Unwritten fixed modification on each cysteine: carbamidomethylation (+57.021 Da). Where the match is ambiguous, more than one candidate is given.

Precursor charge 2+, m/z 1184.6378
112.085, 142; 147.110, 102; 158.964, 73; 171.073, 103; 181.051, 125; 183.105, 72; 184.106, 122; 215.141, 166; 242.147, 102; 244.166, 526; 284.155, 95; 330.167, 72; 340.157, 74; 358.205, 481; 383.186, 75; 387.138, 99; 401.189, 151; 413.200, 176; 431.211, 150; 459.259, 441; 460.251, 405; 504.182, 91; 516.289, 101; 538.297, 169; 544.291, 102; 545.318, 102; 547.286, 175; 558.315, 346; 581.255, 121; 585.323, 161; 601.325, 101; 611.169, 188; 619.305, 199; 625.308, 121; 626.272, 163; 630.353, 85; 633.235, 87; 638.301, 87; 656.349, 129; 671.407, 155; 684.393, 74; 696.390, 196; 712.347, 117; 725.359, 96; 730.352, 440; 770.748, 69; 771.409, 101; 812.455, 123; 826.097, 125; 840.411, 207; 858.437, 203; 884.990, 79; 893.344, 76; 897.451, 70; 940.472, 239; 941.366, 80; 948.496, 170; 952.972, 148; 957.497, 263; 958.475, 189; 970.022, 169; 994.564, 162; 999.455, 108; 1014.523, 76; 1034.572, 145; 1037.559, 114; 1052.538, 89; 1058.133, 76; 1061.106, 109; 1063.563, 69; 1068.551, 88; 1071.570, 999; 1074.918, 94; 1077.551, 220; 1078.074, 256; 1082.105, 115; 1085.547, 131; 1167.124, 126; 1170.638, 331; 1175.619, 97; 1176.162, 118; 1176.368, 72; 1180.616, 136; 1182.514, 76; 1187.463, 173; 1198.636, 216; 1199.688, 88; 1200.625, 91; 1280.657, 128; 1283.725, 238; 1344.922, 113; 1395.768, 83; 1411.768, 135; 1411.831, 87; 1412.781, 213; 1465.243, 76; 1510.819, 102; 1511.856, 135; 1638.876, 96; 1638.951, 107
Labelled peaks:
y2 +PK 244.17
y3 +N 358.21
y4 +T 459.26
y5 +V 558.32
y6 +L 671.41
y10 1071.57
y11 +V 1170.64
y12 +I 1283.73
y13 +Q 1411.77
y14 +V 1510.82
y15 +Q 1638.88
y20(2+) 1077.55
b2 +LT 215.14
b4 +SE 431.21
b5 +I 544.29
b6 +G 601.33
b7 +E 730.35
b8 +Q 858.44
b9 +V 957.50
b10 +Q 1085.55
b11 +I 1198.64
y20-H2O(2+) 1068.55
b3-H2O 284.16
b4-H2O 413.20
b7-H2O 712.35
b8-H2O 840.41
b9-NH3 940.47
b11-H2O 1180.62
b12-NH3 1280.66
precursor-H2O(2+) 1175.62
SEI internal 330.17
y13 isotope 1412.78
Possible peptides:
* LTSEIGEQVQIVGDDLLVTNPK (very high)
Modified residues: none; Chemical formula: C103H174N26O37; Precursor mass error: +3.3 ppm; Protein match: phosphopyruvate hydratase (L484_003561, W9RDF9); Observed mass: 2367.261 Da; Order not fixed by the main ion series: L1-T2, S3-E4, G13-L16, P21-K22

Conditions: The sample was prepared from Morus alba. Sample details: material: suspension culture cells; extract: total protein, phenol extraction, tryptic digest; time: 72 h. Proteins were proteolysed with trypsin. Instrument = 6550 iFunnel Q-TOF LC/MS; fragmentation = CID.